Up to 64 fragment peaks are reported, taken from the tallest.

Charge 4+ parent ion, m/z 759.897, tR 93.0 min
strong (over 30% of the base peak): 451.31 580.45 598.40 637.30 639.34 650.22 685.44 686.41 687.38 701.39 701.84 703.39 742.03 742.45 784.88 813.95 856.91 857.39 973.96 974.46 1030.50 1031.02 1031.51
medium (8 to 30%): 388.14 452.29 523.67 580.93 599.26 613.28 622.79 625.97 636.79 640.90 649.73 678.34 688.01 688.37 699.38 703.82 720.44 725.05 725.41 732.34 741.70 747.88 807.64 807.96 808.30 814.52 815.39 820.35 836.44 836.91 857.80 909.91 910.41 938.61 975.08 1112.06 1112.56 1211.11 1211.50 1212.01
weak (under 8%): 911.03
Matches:
* (tmtpro)-VEGAPVSTC(cam)HSELFGALYESFK(tmtpro) (prob. 0.90)
Formula: C125[13C]14H212N28[15N]4O41S
Theoretical neutral mass: 3035.5560 Da
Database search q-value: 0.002
Protein match: Uncharacterized protein (KY5_4213, A0A291QBZ8)
Location: 436-457
Organism: Streptomyces formicae
Precursor neutral mass: 3035.559 Da
Residues the ladder does not order: V1-V6, S7-L13
Ion assignments:
mz,ion
451.31,y1
598.40,y2
685.44,y3
814.52,y4
857.39,b6
836.91,b13^2
909.91,b14^2
938.61,b15^2
974.46,b16^2
1031.02,b17^2
1112.06,b18^2
580.45,y2-H2O
1211.11,b20-H2O^2
452.29,y1 M+1
599.26,y2 M+1
815.39,y4 M+1

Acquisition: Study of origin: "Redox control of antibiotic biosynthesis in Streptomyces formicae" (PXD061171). Sample from Streptomyces formicae. Protease for the digest: trypsin. The mass spectrometer used was Orbitrap Eclipse, with CID as the fragmentation method. Fragment masses are of low resolution, good to about 0.5 m/z.